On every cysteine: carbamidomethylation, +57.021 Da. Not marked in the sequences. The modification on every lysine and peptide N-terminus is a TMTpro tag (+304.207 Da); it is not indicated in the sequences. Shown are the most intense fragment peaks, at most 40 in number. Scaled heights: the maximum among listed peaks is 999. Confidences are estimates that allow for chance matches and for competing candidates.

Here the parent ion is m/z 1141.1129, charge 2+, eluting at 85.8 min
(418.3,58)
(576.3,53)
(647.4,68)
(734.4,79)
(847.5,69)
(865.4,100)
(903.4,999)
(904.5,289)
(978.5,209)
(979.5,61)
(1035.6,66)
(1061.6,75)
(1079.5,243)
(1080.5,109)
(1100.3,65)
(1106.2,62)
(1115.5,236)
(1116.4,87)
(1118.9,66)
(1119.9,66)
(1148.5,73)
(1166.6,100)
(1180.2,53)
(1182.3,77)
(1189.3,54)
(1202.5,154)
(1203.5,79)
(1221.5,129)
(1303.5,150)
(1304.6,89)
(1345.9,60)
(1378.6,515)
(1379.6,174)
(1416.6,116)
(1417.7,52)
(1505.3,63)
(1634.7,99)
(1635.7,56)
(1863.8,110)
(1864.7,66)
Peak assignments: y8 at 903.4, b11 at 1378.6, y8 M+1 at 904.5, b8 at 1079.5, y10 at 1115.5, b7 at 978.5, b11 M+1 at 1379.6, y11 at 1202.5, y12 at 1303.5, y13 at 1416.6, y18 at 1863.8, b8 M+1 at 1080.5, b6 at 865.4, b9 at 1166.6, y15 at 1634.7, y12 M+1 at 1304.6, y10 M+1 at 1116.4, b5 at 734.4, y11 M+1 at 1203.5, b8-H2O at 1061.6, b9-H2O at 1148.5, b6-H2O at 847.5, b4 at 647.4, y18 M+1 at 1864.7, b7 M+1 at 979.5, b1 at 418.3, y15 M+1 at 1635.7, b3 at 576.3
Peptide call: LGTASMLTSPDGPFINLSR
Certainty: 0.99
Lower-ranked matches: nothing close
Modifications: only the fixed ones
Elemental formula: C94[13C]7H166N24[15N]2O31S
Precursor mass error: +0.2 ppm
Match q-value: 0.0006
Source protein: Tetratricopeptide repeat protein 8 (TTC8, Q8TAM2)
Position in protein: 161-179
Taxon: Homo sapiens
Observed mass: 2280.211 Da
Order taken from the database: G2-T3, P10-D11, G12-R19

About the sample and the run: Material from Homo sapiens was analysed. Recorded for this sample: material: retina (macular punch inferior to fovea); mixed in multiplex: post-mortem interval 12 h and 18 h, 7 donors; fraction: high pH fraction 31% acetonitrile. The peptides come from proteins digested with trypsin. Precursors were fragmented using CID; instrument: Orbitrap Eclipse. Expect fragment mass errors of up to 0.5 m/z.